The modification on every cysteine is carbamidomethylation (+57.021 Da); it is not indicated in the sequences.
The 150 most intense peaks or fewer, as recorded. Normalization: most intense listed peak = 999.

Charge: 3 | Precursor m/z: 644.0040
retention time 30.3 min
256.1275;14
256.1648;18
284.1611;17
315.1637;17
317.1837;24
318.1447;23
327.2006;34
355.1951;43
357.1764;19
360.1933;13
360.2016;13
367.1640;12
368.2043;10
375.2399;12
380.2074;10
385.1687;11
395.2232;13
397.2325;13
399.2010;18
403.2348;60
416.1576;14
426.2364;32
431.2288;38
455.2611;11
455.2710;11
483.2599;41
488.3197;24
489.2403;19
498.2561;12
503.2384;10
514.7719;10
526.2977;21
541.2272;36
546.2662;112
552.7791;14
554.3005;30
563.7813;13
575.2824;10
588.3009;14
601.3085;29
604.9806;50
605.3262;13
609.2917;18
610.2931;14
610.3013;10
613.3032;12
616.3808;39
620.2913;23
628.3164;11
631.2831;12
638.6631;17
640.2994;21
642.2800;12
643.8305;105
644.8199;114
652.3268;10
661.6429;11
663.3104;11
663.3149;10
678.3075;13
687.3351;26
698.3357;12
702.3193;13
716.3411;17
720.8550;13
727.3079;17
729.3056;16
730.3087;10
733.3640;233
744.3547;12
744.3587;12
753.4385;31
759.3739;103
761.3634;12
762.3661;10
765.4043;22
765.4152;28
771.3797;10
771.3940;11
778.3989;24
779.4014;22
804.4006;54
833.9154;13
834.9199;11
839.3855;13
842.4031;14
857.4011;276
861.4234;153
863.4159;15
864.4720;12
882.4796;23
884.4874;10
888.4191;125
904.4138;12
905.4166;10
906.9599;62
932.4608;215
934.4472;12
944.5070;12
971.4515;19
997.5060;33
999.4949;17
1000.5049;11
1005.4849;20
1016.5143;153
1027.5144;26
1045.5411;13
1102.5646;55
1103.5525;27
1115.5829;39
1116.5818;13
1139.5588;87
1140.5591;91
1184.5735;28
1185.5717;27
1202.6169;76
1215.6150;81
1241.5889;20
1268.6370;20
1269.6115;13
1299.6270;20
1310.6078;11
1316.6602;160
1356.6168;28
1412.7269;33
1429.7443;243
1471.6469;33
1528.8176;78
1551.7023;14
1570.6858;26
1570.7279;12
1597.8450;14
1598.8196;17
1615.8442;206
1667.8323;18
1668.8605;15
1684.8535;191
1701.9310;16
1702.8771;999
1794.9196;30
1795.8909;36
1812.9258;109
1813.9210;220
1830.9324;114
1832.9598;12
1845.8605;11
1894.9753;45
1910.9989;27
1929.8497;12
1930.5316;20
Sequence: VQSSVLNSVKENVGENAR (confident)
Formula: C79H136N26O30 | Monoisotopic mass: 1928.9916 Da | Bonds covered: 15 of 17 | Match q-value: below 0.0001 | Residues the ladder does not order: N12-V13, A17-R18
Interpreted peaks: 315.1637 b3, 327.2006 int(VLN), 360.2016 y3, 385.1687 b4-NH3, 483.2599 b5-H2O, 489.2403 y4, 546.2662 y5, 759.3739 y7, 888.4191 y8, 906.9599 y17-H2O^2, 999.4949 y9-NH3, 1000.5049 y9-NH3+i, 1016.5143 y9, 1115.5829 y10, 1116.5818 y10+i, 1202.6169 y11, 1299.6270 y12-NH3, 1316.6602 y12, 1412.7269 y13-NH3, 1429.7443 y13, 1528.8176 y14, 1597.8450 y15-H2O, 1598.8196 y15-NH3, 1615.8442 y15, 1667.8323 b16-NH3, 1684.8535 b16, 1702.8771 y16, 1812.9258 y17-H2O, 1813.9210 y17-NH3, 1830.9324 y17

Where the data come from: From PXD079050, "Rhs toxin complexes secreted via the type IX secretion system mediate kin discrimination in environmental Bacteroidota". The sample was obtained from Chryseobacterium nematophagum. Sample details: material: culture supernatant (secreted proteins); time: overnight culture; extract: TCA precipitation. Protease for the digest: trypsin. Instrument: timsTOF HT.